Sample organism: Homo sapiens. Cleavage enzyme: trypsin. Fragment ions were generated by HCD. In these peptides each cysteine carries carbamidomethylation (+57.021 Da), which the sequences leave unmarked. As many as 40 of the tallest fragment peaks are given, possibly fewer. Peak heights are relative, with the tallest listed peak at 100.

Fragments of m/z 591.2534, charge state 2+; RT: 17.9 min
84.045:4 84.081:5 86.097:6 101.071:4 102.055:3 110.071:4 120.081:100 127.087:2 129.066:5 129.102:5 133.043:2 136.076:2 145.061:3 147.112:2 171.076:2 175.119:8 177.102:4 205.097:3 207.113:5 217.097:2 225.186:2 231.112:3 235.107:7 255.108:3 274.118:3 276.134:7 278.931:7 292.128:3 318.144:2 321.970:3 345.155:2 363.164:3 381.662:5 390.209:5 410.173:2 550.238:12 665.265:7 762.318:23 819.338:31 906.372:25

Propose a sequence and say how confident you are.
#1 AGFSGPDCSQR (confidence 99%)

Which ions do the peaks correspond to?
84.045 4 imm. Q-NH3
84.081 5 n/a
86.097 6 n/a
101.071 4 a2
102.055 3 n/a
110.071 4 n/a
120.081 100 imm. F
127.087 2 n/a
129.066 5 b2
129.102 5 n/a
133.043 2 imm. C(cam)
136.076 2 n/a
145.061 3 int. SG
147.112 2 n/a
171.076 2 n/a
175.119 8 y1
177.102 4 int. GF-CO
205.097 3 int. GF
207.113 5 int. FS-CO
217.097 2 int. FS-H2O
225.186 2 n/a
231.112 3 n/a
235.107 7 int. FS
255.108 3 n/a
274.118 3 int. GFS-H2O
276.134 7 b3
278.931 7 n/a
292.128 3 int. GFS
318.144 2 n/a
321.970 3 n/a
345.155 2 b4-H2O
363.164 3 b4
381.662 5 y6^2+
390.209 5 y3
410.173 2 y7^2+
550.238 12 y4
665.265 7 y5
762.318 23 y6
819.338 31 y7
906.372 25 y8

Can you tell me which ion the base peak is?
For m/z 120.081, the assignment is imm. F: the immonium ion of phenylalanine.

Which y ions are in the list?
y1, y3, y4, y5, y6, y7 and y8.

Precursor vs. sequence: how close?
Error -0.7 ppm vs. calculated m/z 591.2538.